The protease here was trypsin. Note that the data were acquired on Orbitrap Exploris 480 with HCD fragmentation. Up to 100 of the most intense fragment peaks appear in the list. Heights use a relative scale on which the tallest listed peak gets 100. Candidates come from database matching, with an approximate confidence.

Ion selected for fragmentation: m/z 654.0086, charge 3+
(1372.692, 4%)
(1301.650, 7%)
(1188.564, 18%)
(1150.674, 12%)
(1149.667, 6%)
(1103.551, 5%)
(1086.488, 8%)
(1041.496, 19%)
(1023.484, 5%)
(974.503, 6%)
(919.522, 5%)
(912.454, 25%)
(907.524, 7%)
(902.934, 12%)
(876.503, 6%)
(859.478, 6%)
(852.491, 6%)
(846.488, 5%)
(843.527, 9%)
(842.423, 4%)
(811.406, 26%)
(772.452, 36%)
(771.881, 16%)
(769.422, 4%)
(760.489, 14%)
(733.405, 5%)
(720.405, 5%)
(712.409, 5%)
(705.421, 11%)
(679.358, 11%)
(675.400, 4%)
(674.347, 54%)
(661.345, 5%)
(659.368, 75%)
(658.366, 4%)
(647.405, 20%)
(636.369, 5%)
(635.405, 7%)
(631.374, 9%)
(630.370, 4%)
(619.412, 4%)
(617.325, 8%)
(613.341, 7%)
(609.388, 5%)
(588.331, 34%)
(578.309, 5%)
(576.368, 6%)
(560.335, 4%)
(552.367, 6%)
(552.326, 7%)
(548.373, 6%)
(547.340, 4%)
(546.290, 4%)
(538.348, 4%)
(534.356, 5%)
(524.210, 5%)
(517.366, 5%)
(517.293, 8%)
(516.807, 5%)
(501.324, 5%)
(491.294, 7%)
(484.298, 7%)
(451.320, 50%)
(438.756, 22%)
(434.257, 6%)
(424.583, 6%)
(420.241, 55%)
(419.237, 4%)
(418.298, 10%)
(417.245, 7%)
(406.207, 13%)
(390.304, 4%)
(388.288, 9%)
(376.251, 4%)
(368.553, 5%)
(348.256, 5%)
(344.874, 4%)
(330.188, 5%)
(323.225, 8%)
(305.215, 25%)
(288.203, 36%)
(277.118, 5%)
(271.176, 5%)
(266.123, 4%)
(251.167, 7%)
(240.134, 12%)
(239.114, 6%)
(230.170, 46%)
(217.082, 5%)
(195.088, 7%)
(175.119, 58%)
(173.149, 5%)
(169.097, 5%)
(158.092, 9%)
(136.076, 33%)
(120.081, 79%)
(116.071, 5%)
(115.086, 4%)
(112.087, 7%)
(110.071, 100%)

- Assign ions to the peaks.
  y1 (175.119); y2 (288.203); y3 (417.245); y4 (546.290); y5 (617.325); y6 (674.347); y7 (811.406); y7++ (406.207); y8 (912.454); y9 (1041.496); y10 (1188.564); y11 (1301.650); y12 (1372.692); b1 (420.241); b2 (517.293); b3 (588.331); b4 (659.368); b5 (772.452); b6 (919.522); y1-NH3 (158.092); y2-NH3 (271.176); y9-H2O (1023.484); a3 (560.335); a4 (631.374); internal-PA (169.097); internal-HG (195.088); internal-TH (239.114); internal-PAA (240.134); internal-HGA (266.123); internal-FE (277.118); imm H (110.071); imm R-NH3 (112.087); imm F (120.081); tag ion (305.215)

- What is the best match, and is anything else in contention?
  (tmtpro)-DPAALFETHGAEEIR
Estimated probability: 0.99